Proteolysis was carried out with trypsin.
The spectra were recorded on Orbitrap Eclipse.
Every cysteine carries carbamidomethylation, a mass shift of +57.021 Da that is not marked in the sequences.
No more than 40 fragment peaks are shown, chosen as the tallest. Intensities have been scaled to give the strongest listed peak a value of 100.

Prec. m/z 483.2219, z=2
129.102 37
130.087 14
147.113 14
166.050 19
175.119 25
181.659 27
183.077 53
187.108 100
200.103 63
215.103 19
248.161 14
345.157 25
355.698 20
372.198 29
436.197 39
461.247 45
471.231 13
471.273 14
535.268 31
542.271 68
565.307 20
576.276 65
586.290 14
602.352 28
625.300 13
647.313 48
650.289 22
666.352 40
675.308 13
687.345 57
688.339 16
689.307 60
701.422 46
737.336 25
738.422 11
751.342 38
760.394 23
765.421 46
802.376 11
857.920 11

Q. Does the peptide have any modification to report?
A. Yes, oxidation on M7.

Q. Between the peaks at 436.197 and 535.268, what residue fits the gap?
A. The gap amounts to 99.071; the matching residue is valine (V) at residue mass 99.068.

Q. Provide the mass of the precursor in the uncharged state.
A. By the relation M = (m/z − 1.00728) × 2, M is 964.429 Da.

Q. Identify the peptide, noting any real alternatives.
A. DVTDVGM[+15.9949]GR [firm]

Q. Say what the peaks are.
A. 175.119 y1; 187.108 a2; 215.103 b2; 372.198 y4-CH4SO; 436.197 y4; 535.268 y5; 586.290 y6-CH4SO; 650.289 y6; 687.345 y7-CH4SO; 751.342 y7
Probably co-isolated: QRADAM[+15.9949]LADAQSR/3 at m/z 483.57, with 461.247 y4; 471.231 b4; 542.271 b5; 576.276 y5; 647.313 y6; 689.307 b6; 760.394 y7